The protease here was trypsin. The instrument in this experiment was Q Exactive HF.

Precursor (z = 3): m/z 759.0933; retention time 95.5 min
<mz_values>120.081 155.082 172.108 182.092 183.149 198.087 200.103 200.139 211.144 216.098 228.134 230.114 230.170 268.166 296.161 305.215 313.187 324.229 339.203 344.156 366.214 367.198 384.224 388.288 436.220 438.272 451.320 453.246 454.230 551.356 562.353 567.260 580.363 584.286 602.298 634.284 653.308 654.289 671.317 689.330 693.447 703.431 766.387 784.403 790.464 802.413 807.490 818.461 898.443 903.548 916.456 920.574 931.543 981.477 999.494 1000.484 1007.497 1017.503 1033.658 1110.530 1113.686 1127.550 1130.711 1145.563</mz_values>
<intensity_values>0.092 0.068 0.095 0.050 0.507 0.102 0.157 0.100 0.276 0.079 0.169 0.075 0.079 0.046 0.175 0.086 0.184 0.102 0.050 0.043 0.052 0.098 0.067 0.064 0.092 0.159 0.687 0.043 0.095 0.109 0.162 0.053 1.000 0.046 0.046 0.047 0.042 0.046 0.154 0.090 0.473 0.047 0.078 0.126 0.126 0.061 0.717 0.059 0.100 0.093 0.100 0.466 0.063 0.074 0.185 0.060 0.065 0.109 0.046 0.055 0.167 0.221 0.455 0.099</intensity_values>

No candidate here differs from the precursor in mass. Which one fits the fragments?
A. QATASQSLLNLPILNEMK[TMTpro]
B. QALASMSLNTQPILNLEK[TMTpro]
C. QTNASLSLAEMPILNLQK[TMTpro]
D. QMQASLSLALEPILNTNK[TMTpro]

Best fit: B

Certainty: almost certain
Ions assigned: 172.108 -> a2, 182.092 -> b2-H2O, 183.149 -> PI-CO internal, 198.087 -> NT-H2O internal, 200.103 -> b2, 200.139 -> LN-CO internal, 211.144 -> PI internal, 216.098 -> NT internal, 228.134 -> LN internal, 230.114 -> TQ internal, 296.161 -> b3-NH3, 305.215 -> cleaved tag, 313.187 -> b3, 324.229 -> PIL internal, 339.203 -> QPI internal, 344.156 -> NTQ internal, 366.214 -> b4-H2O, 367.198 -> b4-NH3, 384.224 -> b4, 438.272 -> PILN internal, 451.320 -> y1, 453.246 -> b5-H2O, 454.230 -> b5-NH3, 551.356 -> PILNL internal, 562.353 -> y2-H2O, 580.363 -> y2, 584.286 -> b6-H2O, 602.298 -> b6, 671.317 -> b7-H2O, 689.330 -> b7, 693.447 -> y3, 784.403 -> b8-H2O, 790.464 -> y4-NH3, 802.413 -> b8, 807.490 -> y4, 898.443 -> b9-H2O, 903.548 -> y5-NH3, 916.456 -> b9, 920.574 -> y5, 999.494 -> b10-H2O, 1000.484 -> b10-NH3, 1017.503 -> b10, 1033.658 -> y6, 1113.686 -> y7-NH3, 1127.550 -> b11-H2O, 1130.711 -> y7, 1145.563 -> b11